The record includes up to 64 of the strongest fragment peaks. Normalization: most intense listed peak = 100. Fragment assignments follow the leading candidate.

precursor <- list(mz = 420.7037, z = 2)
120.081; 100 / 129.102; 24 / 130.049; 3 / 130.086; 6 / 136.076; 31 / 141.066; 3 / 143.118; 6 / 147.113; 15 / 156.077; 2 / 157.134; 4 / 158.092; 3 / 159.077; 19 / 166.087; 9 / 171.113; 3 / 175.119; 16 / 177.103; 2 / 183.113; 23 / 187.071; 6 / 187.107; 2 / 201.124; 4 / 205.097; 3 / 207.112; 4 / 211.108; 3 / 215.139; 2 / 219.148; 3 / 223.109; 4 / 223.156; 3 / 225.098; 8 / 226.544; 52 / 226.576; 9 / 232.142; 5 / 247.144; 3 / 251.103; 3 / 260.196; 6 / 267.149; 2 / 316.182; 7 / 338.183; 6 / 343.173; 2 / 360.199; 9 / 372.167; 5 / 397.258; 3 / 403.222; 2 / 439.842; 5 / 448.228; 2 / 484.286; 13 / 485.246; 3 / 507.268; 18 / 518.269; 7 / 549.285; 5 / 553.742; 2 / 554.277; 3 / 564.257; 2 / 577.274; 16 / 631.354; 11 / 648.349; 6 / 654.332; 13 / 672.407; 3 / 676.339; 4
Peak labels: 175.119 [y1 +R] | 232.142 [y2 +G] | 360.199 [y3 +Q] | 507.268 [y4 +F] | 654.332 [y5 +F] | 187.071 [b2 +DA] | 158.092 [y1-NH3] | 343.173 [y3-NH3] | 159.077 [a2] | 120.081 [imm. F]
First choice: DAFFQGR - 98%
PTMs: none
Error: +0.3 ppm
Bonds covered: 5 of 6
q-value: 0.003
Protein: Alpha-1,4 glucan phosphorylase (CBS1_06535, A0ABX5QUZ0)
Protein positions: 273-279
Precursor neutral mass: 839.393 Da
Specificity: one end was not made by the enzyme

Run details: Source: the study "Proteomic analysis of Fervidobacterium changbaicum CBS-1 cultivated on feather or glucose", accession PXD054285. The sample is from Fervidobacterium changbaicum. Bead-beating protein extraction, short SDS-PAGE migration, single band excision, cysteine alkylation, trypsin digestion; Exploris 480 data-dependent acquisition, label-free spectral counting. Conditions of this sample: strain: CBS-1; genome: CP026721. The peptides result from digestion with trypsin. Data acquired on Orbitrap Exploris 480.